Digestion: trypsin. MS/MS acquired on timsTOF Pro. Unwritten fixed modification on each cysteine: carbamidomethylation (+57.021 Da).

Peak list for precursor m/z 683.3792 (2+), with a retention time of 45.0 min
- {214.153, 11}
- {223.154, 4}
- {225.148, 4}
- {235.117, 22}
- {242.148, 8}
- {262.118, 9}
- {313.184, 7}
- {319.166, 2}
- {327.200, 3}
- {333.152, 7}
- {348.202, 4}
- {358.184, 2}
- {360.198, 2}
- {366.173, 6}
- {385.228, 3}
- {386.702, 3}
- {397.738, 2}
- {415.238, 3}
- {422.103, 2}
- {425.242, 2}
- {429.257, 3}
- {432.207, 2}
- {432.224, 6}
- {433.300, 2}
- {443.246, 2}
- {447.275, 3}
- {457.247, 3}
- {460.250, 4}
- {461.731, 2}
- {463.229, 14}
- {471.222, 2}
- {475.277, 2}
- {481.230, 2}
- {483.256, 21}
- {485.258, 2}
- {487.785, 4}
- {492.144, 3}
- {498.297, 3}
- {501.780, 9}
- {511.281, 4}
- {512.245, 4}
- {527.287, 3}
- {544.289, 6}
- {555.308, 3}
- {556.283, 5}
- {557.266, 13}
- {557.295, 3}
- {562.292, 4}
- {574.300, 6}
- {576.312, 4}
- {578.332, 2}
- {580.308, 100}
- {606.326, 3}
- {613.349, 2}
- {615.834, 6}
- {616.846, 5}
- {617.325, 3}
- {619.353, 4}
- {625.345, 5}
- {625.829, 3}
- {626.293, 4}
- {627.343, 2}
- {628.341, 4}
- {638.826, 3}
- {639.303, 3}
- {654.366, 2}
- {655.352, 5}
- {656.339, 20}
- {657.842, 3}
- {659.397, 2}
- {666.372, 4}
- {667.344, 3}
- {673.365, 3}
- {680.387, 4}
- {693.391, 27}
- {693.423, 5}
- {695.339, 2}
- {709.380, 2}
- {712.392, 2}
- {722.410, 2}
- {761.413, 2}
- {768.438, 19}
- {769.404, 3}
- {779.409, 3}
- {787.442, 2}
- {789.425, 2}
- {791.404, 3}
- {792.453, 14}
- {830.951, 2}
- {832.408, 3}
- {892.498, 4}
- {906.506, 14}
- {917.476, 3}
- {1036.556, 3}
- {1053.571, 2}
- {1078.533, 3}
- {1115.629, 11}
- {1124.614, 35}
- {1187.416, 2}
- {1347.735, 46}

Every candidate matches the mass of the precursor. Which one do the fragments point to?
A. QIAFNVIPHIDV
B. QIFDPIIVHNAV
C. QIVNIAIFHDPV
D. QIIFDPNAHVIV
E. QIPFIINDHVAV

A. Matching the b and y ions to the spectrum gives 14 for A, 3 for B, 4 for C, 4 for D and 3 for E.

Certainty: confident
Interpreted peaks:
214.153: a2
235.117: internal PH
242.148: b2
262.118: internal FN
313.184: b3
327.200: internal NVI
348.202: internal IPH
366.173: internal HID
432.224: internal AFNV
460.250: b4
463.229: internal PHID
483.256: y4
501.780: b9-H2O^2+
527.287: y9^2+
556.283: b5-H2O
557.266: b5-NH3
562.292: y5-H2O
574.300: b5
580.308: y5
615.834: b11-H2O^2+
619.353: y11^2+
655.352: b6-H2O
656.339: b6-NH3
673.365: b6
693.391: y6
768.438: b7-H2O
792.453: y7
906.506: y8
1036.556: y9-NH3
1053.571: y9
1115.629: b10-H2O
1124.614: y10